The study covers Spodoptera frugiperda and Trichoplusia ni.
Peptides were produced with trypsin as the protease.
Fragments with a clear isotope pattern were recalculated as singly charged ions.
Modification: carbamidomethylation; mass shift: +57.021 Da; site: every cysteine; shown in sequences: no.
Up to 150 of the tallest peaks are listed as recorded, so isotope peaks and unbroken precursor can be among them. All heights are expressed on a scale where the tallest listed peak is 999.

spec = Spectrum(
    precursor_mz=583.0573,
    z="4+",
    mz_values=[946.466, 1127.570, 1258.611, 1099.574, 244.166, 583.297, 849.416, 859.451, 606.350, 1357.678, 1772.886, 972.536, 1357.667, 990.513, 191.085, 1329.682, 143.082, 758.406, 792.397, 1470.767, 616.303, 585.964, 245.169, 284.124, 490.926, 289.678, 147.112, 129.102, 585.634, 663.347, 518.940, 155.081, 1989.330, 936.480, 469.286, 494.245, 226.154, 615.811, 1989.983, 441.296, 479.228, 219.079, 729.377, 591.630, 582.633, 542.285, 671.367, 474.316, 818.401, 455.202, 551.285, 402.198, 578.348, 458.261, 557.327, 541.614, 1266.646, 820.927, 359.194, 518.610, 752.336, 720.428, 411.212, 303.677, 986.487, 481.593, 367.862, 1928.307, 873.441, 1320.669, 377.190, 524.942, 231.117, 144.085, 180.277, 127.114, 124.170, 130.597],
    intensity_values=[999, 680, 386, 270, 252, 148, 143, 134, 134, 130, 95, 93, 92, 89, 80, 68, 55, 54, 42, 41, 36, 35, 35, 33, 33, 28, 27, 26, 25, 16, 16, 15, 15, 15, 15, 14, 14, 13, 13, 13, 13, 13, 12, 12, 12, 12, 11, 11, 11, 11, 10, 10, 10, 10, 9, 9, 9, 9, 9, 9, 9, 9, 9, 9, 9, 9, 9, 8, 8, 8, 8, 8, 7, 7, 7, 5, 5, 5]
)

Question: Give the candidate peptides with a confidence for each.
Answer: RAQLHPETGHMVITSNVVDPK (very strong, 99%)

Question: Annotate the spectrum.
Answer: y1 (147.112), y2 (244.166), y3 (359.194), y4 (458.261), y5 (557.327), y6 (671.367), y7 (758.406), y8 (859.451), y9 (972.536), b4 (469.286), b5 (606.350), b5^2 (303.677), b9 (990.513), b10 (1127.570), b11 (1258.611), b12 (1357.678), b13 (1470.767), b13^3 (490.926), b16 (1772.886), b16^3 (591.630), b17^2 (936.480), y1-H2O (129.102), y2-H2O (226.154), b15-H2O^2 (820.927), a4 (441.296), a5 (578.348), a10 (1099.574), a12 (1329.682), internal-MV (231.117), internal-TSNV (402.198), y2+i (245.169)